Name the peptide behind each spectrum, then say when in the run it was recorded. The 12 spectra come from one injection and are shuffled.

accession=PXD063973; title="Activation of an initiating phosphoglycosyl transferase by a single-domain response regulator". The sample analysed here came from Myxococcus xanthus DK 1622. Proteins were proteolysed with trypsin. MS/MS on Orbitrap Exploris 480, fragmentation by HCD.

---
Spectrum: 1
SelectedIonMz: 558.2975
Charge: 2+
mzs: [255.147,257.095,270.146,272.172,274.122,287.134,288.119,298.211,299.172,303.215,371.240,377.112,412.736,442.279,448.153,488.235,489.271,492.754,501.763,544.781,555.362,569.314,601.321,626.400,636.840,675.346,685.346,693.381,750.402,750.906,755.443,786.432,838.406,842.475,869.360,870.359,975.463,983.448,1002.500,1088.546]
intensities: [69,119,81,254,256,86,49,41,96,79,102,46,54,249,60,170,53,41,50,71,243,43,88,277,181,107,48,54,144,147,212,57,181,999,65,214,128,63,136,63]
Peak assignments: 255.147 [y2-NH3]; 272.172 [y2]; 274.122 [b2]; 288.119 [internal SEA]; 371.240 [y3]; 377.112 [internal C(cam)SE]; 412.736 [y8-H2O(2+)]; 442.279 [y4]; 448.153 [internal C(cam)SEA]; 492.754 [y9-H2O(2+)]; 555.362 [y5]; 626.400 [y6]; 755.443 [y7]; 842.475 [y8]; 1002.500 [y9]
Leading candidate: LC(cam)SEALAVPR (99%)
Likely co-fragmented peptide: TANIALLHYADGEKR (3+, m/z 557.97): 287.134 [b3]; 303.215 [y2]; 675.346 [y6]; 838.406 [y7]; 975.463 [y8]; 1088.546 [y9]
Retention time: 19.7 min

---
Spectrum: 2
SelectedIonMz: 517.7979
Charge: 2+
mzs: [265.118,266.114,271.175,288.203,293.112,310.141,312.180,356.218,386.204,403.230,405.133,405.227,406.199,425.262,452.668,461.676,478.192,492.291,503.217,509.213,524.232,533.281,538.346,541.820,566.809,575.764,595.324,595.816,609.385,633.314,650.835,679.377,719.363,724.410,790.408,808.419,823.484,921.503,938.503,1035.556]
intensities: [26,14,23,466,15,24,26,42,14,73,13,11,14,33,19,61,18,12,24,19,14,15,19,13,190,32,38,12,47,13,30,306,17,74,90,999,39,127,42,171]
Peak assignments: 265.118 [internal EY-CO]; 271.175 [y2-NH3]; 288.203 [y2]; 293.112 [internal EY]; 356.218 [b3]; 386.204 [y3-NH3]; 403.230 [y3]; 406.199 [internal IEY]; 679.377 [y5]; 790.408 [y6-H2O]; 808.419 [y6]; 921.503 [y7]
Leading candidate: LIEYLDLR (99%)
Likely co-fragmented peptide: SFEGPPDVDALLHR (3+, m/z 518.26): 312.180 [y2]; 425.262 [y3]; 538.346 [y4]; 609.385 [y5]; 724.410 [y6]; 938.503 [y8]; 1035.556 [y9]
Retention time: 27.9 min

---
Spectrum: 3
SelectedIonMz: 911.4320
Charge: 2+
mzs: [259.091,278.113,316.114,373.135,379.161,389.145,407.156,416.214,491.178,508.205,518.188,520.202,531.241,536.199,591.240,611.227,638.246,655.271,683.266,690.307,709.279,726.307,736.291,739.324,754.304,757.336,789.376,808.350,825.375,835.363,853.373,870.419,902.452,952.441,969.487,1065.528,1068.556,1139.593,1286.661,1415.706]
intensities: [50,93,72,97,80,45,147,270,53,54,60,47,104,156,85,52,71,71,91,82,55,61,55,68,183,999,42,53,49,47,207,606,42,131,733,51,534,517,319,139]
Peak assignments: 259.091 [internal EE]; 278.113 [b3]; 316.114 [internal GEE]; 373.135 [internal GGEE]; 379.161 [a4]; 389.145 [b4-H2O]; 407.156 [b4]; 416.214 [y4]; 508.205 [a5]; 518.188 [b5-H2O]; 531.241 [y5]; 536.199 [b5]; 611.227 [internal PEDGPD]; 655.271 [a6]; 683.266 [b6]; 726.307 [a7]; 736.291 [b7-H2O]; 739.324 [y7-H2O]; 754.304 [b7]; 757.336 [y7]; 825.375 [a8]; 835.363 [b8-H2O]; 853.373 [b8]; 870.419 [y8]; 952.441 [b9]; 969.487 [y9]; 1065.528 [b10]; 1068.556 [y10]; 1139.593 [y11]; 1286.661 [y12]; 1415.706 [y13]
Leading candidate: YGGEEFAVVLPEDGPDK (99%)
Retention time: 28.4 min

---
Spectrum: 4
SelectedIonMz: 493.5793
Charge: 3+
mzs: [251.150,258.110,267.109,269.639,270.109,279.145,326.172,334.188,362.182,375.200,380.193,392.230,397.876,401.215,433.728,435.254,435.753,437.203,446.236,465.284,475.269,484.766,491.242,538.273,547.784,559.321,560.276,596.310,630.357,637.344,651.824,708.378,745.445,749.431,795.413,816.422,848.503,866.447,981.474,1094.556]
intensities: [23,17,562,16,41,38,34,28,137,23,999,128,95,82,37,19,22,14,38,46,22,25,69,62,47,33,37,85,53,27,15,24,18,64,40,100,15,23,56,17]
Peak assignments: 269.639 [y4(2+)]; 270.109 [b3-H2O]; 397.876 [y11(3+)]; 401.215 [y3]; 433.728 [y8(2+)]; 491.242 [y9(2+)]; 538.273 [y4]; 547.784 [y10(2+)]; 596.310 [y11(2+)]; 637.344 [y5]; 651.824 [y12-H2O(2+)]; 708.378 [y6]; 795.413 [y7]; 866.447 [y8]; 981.474 [y9]; 1094.556 [y10]
Leading candidate: GTEPLDASAVHPER (99%)
Retention time: 14.8 min

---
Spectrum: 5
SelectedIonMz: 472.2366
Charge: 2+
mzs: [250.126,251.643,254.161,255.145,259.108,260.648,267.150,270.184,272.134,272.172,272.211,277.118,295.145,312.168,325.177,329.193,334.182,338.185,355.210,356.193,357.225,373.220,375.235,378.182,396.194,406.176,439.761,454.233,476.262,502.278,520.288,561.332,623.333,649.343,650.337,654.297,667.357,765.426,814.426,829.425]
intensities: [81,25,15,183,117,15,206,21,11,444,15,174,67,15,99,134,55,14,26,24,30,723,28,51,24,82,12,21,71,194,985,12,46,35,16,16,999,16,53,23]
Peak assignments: 251.643 [y4-H2O(2+)]; 254.161 [y2-H2O]; 255.145 [y2-NH3]; 259.108 [b2-H2O]; 260.648 [y4(2+)]; 267.150 [internal FF-CO]; 272.172 [y2]; 277.118 [b2]; 295.145 [internal FF]; 325.177 [y5-H2O(2+)]; 334.182 [y5(2+)]; 355.210 [y3-H2O]; 356.193 [y3-NH3]; 373.220 [y3]; 396.194 [a3]; 406.176 [b3-H2O]; 502.278 [y4-H2O]; 520.288 [y4]; 649.343 [y5-H2O]; 654.297 [b5-H2O]; 667.357 [y5]; 814.426 [y6]
Leading candidate: EFFFTPR (99%)
Retention time: 27.4 min

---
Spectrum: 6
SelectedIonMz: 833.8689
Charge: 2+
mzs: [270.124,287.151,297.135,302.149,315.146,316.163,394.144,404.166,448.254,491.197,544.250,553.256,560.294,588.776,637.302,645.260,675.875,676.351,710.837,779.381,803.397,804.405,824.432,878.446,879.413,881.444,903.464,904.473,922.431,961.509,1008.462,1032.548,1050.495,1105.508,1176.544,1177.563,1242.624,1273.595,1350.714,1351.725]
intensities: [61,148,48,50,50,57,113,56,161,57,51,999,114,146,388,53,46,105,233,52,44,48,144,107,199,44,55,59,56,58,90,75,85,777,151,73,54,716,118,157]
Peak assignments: 315.146 [internal WAG]; 394.144 [b3]; 491.197 [b4]; 544.250 [y10-H2O(2+)]; 553.256 [y10(2+)]; 560.294 [y5]; 588.776 [y11(2+)]; 637.302 [y12(2+)]; 710.837 [y13(2+)]; 879.413 [y8]; 1008.462 [y9]; 1105.508 [y10]; 1176.544 [y11]; 1273.595 [y12]
Leading candidate: DMFPAPEGFDAWAGR (99%)
Retention time: 34.1 min

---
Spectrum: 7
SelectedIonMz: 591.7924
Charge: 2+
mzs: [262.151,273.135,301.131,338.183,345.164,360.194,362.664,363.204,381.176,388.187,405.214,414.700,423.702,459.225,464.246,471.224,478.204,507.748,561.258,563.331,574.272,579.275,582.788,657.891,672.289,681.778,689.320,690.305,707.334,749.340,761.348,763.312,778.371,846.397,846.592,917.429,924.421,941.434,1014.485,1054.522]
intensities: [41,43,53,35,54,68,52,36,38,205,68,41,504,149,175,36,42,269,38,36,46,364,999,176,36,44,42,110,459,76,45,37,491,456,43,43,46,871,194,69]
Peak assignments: 262.151 [y2]; 345.164 [y6-H2O(2+)]; 363.204 [y3]; 381.176 [y7-NH3(2+)]; 388.187 [b3-NH3]; 405.214 [b3]; 459.225 [b4-NH3]; 464.246 [y4]; 471.224 [y8(2+)]; 561.258 [y5-H2O]; 579.275 [y5]; 582.788 [precursor-H2O(2+)]; 689.320 [y6-H2O]; 690.305 [y6-NH3]; 707.334 [y6]; 761.348 [y7-NH3]; 778.371 [y7]; 941.434 [y8]; 1054.522 [y9]
Leading candidate: QLYAQDTTSR (99%)
Retention time: 11.3 min

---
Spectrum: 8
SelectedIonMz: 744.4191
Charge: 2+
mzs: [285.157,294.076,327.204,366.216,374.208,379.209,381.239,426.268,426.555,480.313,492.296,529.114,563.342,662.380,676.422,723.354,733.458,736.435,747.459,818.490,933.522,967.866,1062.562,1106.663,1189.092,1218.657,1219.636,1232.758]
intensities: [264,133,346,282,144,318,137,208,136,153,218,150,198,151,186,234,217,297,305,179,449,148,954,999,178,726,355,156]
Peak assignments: 327.204 [b4]; 379.209 [y3]; 426.268 [b5]; 492.296 [y4]; 676.422 [y6]; 747.459 [y7]; 818.490 [y8]; 933.522 [y9]; 1062.562 [y10]; 1218.657 [y12]
Leading candidate: GIVGVEDAALALFGR (90%)
Retention time: 40.0 min

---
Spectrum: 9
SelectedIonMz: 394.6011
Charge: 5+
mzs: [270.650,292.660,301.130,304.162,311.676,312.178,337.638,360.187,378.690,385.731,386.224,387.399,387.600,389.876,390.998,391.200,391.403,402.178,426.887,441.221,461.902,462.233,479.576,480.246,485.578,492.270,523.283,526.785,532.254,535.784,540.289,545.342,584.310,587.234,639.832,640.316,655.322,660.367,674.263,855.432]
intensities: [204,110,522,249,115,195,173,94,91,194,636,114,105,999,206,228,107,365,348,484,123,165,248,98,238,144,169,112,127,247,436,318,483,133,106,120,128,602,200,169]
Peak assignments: 270.650 [y4(2+)]; 301.130 [b2]; 304.162 [y2]; 389.876 [y10(3+)]; 390.998 [precursor-H2O(5+)]; 391.200 [precursor-NH3(5+)]; 391.403 [precursor-NH3(5+) 13C]; 402.178 [b3]; 441.221 [y3]; 485.578 [y13(3+)]; 492.270 [y8(2+)]; 535.784 [y9(2+)]; 540.289 [y4]; 584.310 [y10(2+)]; 639.832 [y11-H2O(2+)]; 640.316 [y11-NH3(2+)]; 655.322 [b6-H2O]; 855.432 [y7]
Leading candidate: YHTLGTEPSKDTVVHER (99%)
Retention time: 11.4 min

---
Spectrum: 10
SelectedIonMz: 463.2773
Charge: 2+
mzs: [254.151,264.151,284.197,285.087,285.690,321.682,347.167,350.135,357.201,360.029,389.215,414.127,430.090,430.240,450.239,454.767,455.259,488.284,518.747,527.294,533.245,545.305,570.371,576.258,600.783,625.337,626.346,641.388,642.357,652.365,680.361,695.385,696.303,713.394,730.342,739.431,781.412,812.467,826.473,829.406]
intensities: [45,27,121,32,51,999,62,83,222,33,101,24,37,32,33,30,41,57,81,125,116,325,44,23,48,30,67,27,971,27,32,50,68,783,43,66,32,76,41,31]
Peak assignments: 254.151 [internal PGV]; 264.151 [y5-H2O(2+)]; 284.197 [b3]; 321.682 [y6(2+)]; 357.201 [y7(2+)]; 389.215 [y3]; 454.767 [precursor-NH3(2+)]; 488.284 [y4]; 527.294 [y5-H2O]; 545.305 [y5]; 625.337 [y6-NH3]; 642.357 [y6]; 695.385 [y7-H2O]; 713.394 [y7]; 812.467 [y8]
Leading candidate: LVAPGVVDR (99%)
Retention time: 17.6 min

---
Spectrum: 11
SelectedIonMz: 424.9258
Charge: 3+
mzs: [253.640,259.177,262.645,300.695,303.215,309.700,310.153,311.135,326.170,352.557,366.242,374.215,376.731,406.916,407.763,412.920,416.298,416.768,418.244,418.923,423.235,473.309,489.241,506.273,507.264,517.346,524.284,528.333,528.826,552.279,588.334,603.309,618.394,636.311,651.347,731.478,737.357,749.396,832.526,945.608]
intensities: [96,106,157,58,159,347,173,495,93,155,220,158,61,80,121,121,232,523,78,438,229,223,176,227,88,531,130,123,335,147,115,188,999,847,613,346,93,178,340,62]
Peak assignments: 259.177 [y4(2+)]; 300.695 [y5-H2O(2+)]; 303.215 [y2]; 309.700 [y5(2+)]; 310.153 [b3-H2O]; 311.135 [b3-NH3]; 366.242 [y6(2+)]; 407.763 [y7-H2O(2+)]; 416.298 [y3]; 416.768 [y7(2+)]; 418.923 [precursor-H2O(3+)]; 423.235 [b4-H2O]; 473.309 [y8(2+)]; 517.346 [y4]; 524.284 [b5-H2O]; 528.333 [y9-H2O(2+)]; 528.826 [y9-NH3(2+)]; 618.394 [y5]; 731.478 [y6]; 832.526 [y7]; 945.608 [y8]
Leading candidate: QAQITLTTIKR (99%)
Retention time: 17.6 min

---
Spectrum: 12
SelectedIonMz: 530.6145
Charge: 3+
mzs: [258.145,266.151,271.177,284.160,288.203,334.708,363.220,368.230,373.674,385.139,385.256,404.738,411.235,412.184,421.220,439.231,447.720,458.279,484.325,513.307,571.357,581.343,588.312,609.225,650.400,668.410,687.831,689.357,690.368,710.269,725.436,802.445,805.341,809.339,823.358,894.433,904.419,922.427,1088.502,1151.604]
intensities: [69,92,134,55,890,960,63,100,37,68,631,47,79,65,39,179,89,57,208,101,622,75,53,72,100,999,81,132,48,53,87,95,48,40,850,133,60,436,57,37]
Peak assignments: 271.177 [y2-NH3]; 284.160 [b3-H2O]; 288.203 [y2]; 334.708 [y6(2+)]; 368.230 [y3-NH3]; 385.139 [internal PDGD]; 385.256 [y3]; 411.235 [a4]; 412.184 [b8(2+)]; 421.220 [b4-H2O]; 439.231 [b4]; 484.325 [y4]; 571.357 [y5]; 650.400 [y6-H2O]; 668.410 [y6]; 805.341 [b8-H2O]; 823.358 [b8]; 894.433 [a9]; 904.419 [b9-H2O]; 922.427 [b9]; 1088.502 [b11-H2O]; 1151.604 [y11]
Leading candidate: LTSHPDGDVPSVPIR (99%)
Retention time: 19.1 min